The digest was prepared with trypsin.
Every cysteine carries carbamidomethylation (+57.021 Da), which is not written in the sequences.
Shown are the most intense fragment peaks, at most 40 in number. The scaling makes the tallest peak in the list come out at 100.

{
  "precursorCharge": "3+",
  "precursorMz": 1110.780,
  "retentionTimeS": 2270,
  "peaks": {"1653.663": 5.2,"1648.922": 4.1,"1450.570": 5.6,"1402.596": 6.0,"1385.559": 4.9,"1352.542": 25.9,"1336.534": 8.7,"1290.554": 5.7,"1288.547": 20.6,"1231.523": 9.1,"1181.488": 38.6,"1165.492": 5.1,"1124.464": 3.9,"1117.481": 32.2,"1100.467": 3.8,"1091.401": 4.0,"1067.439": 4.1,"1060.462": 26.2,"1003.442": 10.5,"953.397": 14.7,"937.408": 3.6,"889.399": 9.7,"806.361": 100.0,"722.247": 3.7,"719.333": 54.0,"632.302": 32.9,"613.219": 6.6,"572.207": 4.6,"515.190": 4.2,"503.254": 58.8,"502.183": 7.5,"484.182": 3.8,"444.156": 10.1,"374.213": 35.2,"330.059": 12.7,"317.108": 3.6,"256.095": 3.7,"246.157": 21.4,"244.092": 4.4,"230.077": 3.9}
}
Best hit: NASNDQSGEGMLGAGTGMDANGNGGNM[Oxidation]SSEEQAR
Probability: 90%
Monoisotopic mass: 3329.3215 Da
Precursor neutral mass: 3329.318 Da
Residues whose order the peaks leave open: N1-D5, Q6-M11, L12-N21, G22-N23, A33-R34
What each peak is: y(7) = 806.361; y(4) = 503.254; y(6) = 719.333; y(11) = 1181.488; y(3) = 374.213; y(5) = 632.302; y(11)-CH4SO = 1117.481; y(10)-CH4SO = 1060.462; y(13) = 1352.542; y(2) = 246.157; y(13)-CH4SO = 1288.547; y(8) = 953.397; y(9)-CH4SO = 1003.442; y(8)-CH4SO = 889.399; y(12)-CH4SO = 1231.523; b(5) = 502.183; b(6)-NH3 = 613.219; y(14)-CH4SO = 1402.596; internal-DQ = 244.092; y(9) = 1067.439; b(11) = 1091.401; internal-ND = 230.077; y(10) = 1124.464; b(5)-H2O = 484.182; b(3)-NH3 = 256.095; internal-SND = 317.108